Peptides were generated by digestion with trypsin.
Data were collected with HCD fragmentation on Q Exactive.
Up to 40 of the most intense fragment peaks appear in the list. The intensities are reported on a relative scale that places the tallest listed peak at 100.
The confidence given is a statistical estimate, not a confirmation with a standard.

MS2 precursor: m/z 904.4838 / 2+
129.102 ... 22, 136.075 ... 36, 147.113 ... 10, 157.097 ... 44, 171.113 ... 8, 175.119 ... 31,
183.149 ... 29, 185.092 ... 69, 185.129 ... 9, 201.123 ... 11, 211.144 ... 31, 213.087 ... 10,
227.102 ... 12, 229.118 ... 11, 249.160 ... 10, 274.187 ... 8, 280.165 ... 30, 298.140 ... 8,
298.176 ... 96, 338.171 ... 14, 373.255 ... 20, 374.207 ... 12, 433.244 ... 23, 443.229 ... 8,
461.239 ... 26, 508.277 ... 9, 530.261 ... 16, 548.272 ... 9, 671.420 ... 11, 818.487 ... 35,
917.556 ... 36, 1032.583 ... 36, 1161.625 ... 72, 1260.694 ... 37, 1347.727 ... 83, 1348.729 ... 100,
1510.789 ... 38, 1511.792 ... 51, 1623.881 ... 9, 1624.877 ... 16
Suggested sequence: SPLYSVEDVFNAIVVR (confidence 99%)
PTMs: none | Calculated mass: 1806.9516 Da | Matched intensity: 92% | Backbone bonds with an ion: 12 of 15 | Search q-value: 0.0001 | Protein match: Homoserine dehydrogenase (Cthe_1376, A3DF79) | Order not fixed by the main ion series: S1-P2, N11-I13
Interpreted peaks: [(1348.729, "y(12) 13C"), (298.176, "b(3)"), (1347.727, "y(12)"), (1161.625, "y(10)"), (185.092, "b(2)"), (1511.792, "y(13) 13C"), (157.097, "a(2)"), (1510.789, "y(13)"), (1260.694, "y(11)"), (136.075, "imm Y"), (917.556, "y(8)"), (1032.583, "y(9)"), (818.487, "y(7)"), (211.144, "internal PL"), (175.119, "y(1)"), (280.165, "b(3)-H2O"), (183.149, "internal PL-CO"), (461.239, "b(4)"), (433.244, "a(4)"), (373.255, "y(3)"), (530.261, "b(5)-H2O"), (1624.877, "y(14) 13C"), (374.207, "internal PLY"), (671.420, "y(6)"), (229.118, "internal VE"), (201.123, "internal VE-CO"), (548.272, "b(5)"), (1623.881, "y(14)"), (185.129, "internal AI"), (508.277, "y(9)-NH3++"), (443.229, "b(4)-H2O"), (274.187, "y(2)")]